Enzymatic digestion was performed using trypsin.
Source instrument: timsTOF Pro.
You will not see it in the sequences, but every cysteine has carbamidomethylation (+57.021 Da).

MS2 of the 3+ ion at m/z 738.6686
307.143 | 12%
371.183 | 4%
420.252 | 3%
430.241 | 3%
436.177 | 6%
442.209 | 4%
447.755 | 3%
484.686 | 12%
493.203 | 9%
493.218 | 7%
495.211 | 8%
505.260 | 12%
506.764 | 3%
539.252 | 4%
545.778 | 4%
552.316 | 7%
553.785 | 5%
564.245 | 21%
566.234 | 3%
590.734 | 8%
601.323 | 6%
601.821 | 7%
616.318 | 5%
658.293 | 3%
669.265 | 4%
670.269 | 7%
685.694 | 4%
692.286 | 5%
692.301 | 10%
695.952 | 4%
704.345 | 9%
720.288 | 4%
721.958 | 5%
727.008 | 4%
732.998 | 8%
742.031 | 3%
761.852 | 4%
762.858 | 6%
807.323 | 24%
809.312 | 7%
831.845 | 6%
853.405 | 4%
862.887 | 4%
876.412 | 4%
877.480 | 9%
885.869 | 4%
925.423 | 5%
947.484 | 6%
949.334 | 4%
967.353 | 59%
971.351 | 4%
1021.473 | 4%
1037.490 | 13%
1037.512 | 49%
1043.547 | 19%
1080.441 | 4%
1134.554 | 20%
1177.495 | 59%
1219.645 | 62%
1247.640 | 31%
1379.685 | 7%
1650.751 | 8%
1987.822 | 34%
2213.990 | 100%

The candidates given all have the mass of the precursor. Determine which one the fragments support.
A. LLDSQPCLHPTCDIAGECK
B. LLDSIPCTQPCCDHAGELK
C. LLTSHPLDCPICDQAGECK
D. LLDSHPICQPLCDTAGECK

LLTSHPLDCPICDQAGECK, choice C. b and y ions that find a matching peak: 5 for A, 1 for B, 19 for C and 5 for D.

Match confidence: secure, 99%
Peak labels: 307.143 y2, 493.203 y4, 564.245 y5, 692.301 y6, 807.323 y7, 967.353 y8, 1080.441 y9, 1177.495 y10, 669.265 y11++, 831.845 y14++, 1987.822 y17, 552.316 b5, 877.480 b8, 1037.512 b9, 1134.554 b10, 1247.640 b11, 704.345 b12++, 761.852 b13++, 1650.751 b14, 949.334 y8-H2O, 430.241 b8-H2O++, 1219.645 a11, 732.998 precursor-NH3+++, 2213.990 precursor